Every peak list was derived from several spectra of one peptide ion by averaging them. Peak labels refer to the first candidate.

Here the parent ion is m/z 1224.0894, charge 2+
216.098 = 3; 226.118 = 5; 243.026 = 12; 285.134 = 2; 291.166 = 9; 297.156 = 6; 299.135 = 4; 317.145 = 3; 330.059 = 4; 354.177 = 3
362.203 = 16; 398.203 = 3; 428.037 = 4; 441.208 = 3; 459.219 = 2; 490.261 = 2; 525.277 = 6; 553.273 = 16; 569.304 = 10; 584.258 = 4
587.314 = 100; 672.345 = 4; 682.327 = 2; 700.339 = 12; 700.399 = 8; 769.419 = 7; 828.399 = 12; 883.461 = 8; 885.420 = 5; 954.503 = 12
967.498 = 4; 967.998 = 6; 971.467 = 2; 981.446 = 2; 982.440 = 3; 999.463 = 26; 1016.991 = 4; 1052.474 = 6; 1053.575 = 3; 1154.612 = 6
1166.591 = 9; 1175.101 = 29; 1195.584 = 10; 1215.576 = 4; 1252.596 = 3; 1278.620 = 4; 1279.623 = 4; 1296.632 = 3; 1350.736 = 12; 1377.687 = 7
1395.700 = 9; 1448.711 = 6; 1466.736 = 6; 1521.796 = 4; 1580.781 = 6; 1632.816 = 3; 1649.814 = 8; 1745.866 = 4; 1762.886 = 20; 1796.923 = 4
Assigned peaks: {"y3 +GSK": 291.166, "y4 +A": 362.203, "y5 +Q": 490.261, "y6 +P": 587.314, "y7 +I": 700.399, "y9 +NS(+79.97)": 981.446, "y10 +A": 1052.474, "y12 +TV": 1252.596, "y14 +PV": 1448.711, "b2 +SQ": 216.098, "b3 +T": 317.145, "b5 +VH": 553.273, "b6 +F": 700.339, "b7 +Q": 828.399, "b8 +G": 885.420, "b9 +N": 999.463, "b11 +PV": 1195.584, "b12 +T": 1296.632, "b13 +V": 1395.700, "b14 +A": 1466.736, "b15 +N": 1580.781, "y6-H2O": 569.304, "y8-H3PO4": 769.419, "y9-H3PO4": 883.461, "y10-H3PO4": 954.503, "y11-H3PO4": 1053.575, "y12-H3PO4": 1154.612, "y14-H3PO4": 1350.736, "y16-H3PO4": 1521.796, "y18-H3PO4": 1796.923, "y19-H3PO4 2+": 967.498, "b3-H2O": 299.135, "b4-H2O": 398.203, "b6-H2O": 682.327, "b9-NH3": 982.440, "b12-H2O": 1278.620, "b13-H2O": 1377.687, "b16-H3PO4": 1649.814, "b17-H3PO4": 1762.886, "a5": 525.277, "a6": 672.345, "a9": 971.467, "prec-H3PO4 2+": 1175.101, "prec-NH3 2+": 1215.576, "internal-PQ": 226.118, "internal-HF": 285.134, "internal-PQA": 297.156, "internal-PQAG": 354.177, "internal-PQAGS": 441.208, "y19-H3PO4 2+ M+1": 967.998, "b12-H2O M+1": 1279.623}
Top candidate: SQTVHFQGNPVTVANS(+79.97)IPQAGSK
Posterior probability: 99%
Monoisotopic mass: 2446.1642 Da | Intensity explained: 91% | Bond coverage: 17 of 22 | Protein: Thiol peroxidase (tpx, P0A862) | Organism: Escherichia coli | Order taken from the database: S1-Q2, V4-H5, P10-V11, G21-K23

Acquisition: Material from Escherichia coli was analysed. Dissociation method: HCD.